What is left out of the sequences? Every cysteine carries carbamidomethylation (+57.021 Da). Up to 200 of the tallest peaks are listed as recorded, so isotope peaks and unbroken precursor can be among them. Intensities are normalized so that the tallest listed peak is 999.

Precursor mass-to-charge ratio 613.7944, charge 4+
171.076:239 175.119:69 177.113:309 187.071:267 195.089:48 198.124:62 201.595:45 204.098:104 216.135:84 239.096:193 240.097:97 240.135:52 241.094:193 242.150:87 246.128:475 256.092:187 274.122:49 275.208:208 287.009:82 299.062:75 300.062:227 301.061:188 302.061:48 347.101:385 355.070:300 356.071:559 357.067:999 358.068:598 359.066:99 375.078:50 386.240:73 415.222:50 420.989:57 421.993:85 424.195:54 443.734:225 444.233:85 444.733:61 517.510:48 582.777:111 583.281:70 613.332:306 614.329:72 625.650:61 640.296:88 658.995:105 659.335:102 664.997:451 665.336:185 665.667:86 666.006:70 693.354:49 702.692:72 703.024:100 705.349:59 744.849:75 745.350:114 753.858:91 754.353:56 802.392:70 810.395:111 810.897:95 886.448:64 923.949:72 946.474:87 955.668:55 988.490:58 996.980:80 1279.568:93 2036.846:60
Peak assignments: y2 +KK = 275.208; y6++ = 415.222; y7 +G = 886.448; y7++ = 443.734; y9++ +YD = 582.777; y10 +D = 1279.568; y10++ = 640.296; y12++ +QV = 753.858; y13++ +I = 810.395; y17++ = 996.980; y17+++ = 664.997; y18+++ +L = 702.692; b2 +DA = 187.071; b3 +C = 347.101; b9 = 946.474; y3-H2O = 386.240; y12-H2O++ = 744.849; y12-NH3++ = 745.350; y17-NH3++ = 988.490; y7++ M+1 = 444.233; y7++ M+2 = 444.733; y9++ M+1 = 583.281; y17+++ M+1 = 665.336; y17+++ M+2 = 665.667; y17+++ M+3 = 666.006; y18+++ M+1 = 703.024; y12++ M+1 = 754.353; y13++ M+1 = 810.897
Candidates:
1) DACLTGSKIQVDYDGHCKEKK (prob. 99%)
PTMs: only the fixed ones | Calculated mass: 2451.1522 Da | Error: -1.5 ppm | Intensity explained: 34% | Cleavages seen: 10 of 20 | Protein match: Follistatin-related protein 1 (FSTL1, Q12841) | Protein positions: 82-102 | Species: Homo sapiens | Neutral mass: 2451.148 Da | Order not shown by the fragments: D1-A2, T5-K8, Q10-V11, Y13-D14, H16-E19

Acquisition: Biological source: Homo sapiens. The study tests a serum- and albumin-free culture approach for adipose-derived stem cells (ASCs) and uses it to assess how hypoxia changes the ASC proteome. ASCs from three donors were preconditioned for 24 h at 20 % or 1 % oxygen. Conditioned medium was split into a secretome (>30 kDa) and a peptidome (3–30 kDa) fraction, cell lysates gave the proteome, and each was measured in four biological replicates by label-free LC-MS/MS. Proteins were cut into peptides with trypsin. Fragmentation type: HCD.